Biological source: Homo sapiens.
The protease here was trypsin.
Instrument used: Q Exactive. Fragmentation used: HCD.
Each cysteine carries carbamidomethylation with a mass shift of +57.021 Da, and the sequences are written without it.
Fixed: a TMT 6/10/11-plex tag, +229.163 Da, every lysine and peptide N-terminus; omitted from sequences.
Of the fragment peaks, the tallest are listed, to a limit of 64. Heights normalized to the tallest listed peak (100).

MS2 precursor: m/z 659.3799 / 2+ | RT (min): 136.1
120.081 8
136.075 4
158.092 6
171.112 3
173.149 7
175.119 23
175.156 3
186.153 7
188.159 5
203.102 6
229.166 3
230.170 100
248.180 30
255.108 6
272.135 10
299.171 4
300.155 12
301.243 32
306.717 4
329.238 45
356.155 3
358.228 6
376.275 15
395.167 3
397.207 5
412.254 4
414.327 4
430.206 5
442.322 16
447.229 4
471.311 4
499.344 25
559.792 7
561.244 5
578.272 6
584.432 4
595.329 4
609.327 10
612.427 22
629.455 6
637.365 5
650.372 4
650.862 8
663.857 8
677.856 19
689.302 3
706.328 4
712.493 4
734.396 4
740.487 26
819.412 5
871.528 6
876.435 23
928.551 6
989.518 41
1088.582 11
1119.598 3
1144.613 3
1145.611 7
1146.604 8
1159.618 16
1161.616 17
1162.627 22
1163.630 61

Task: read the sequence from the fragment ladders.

The neutral mass of the precursor (m/z 659.3799, 2+) is 1316.745 Da.

For the y series, read from the C-terminus and start from water plus a proton (19.018):
y1 175.119: +156.101 = R
y? 447.229: +272.110 = a stretch of undetermined residues
y? 578.272: +131.043 = M
y? 706.328: +128.056 = Q
y? 819.412: +113.084 = L/I
y? 876.435: +57.023 = G
y? 989.518: +113.083 = L/I
From the final y ion to the full peptide (MH+): 328.23 = V with the terminal +229.16

b series, reading in from the N-terminus, initial value a proton (1.007):
b1 329.238: +328.231 = V with the terminal +229.16
b2 442.322: +113.084 = L/I
b3 499.344: +57.022 = G
b4 612.427: +113.083 = L/I
b5 740.487: +128.060 = Q
b6 871.528: +131.041 = M
b7 928.551: +57.023 = G
Going from the last b ion to the whole peptide (MH+ minus water): 371.19 = a stretch of undetermined residues

Given the precursor mass, the b ion at 928.551 and the y ion at 175.119 break bonds that are 215.09 apart: a mass that would fit N + T, or Q + S

Result: VLGLQMG<215.09>R, incomplete where a mass is shown. L stands for leucine or isoleucine, which have the same mass.

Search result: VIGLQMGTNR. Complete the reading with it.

215.09 = TN (calculated 215.091)
Total: 1316.744 Da calculated, 1316.745 Da from the precursor.

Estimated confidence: 99%
Peak identities:
158.092 y1-NH3
171.112 internal IG
175.119 y1
230.170 cleaved tag
272.135 y2-NH3
299.171 internal GLQ
301.243 a1
329.238 b1
412.254 internal IGLQ
414.327 a2
430.206 y4-NH3
442.322 b2
447.229 y4
499.344 b3
561.244 y5-NH3
578.272 y5
584.432 a4
612.427 b4
650.372 parent-H2O²⁺
650.862 parent-NH3²⁺
689.302 y6-NH3
706.328 y6
712.493 a5
740.487 b5
819.412 y7
871.528 b6
876.435 y8
928.551 b7
989.518 y9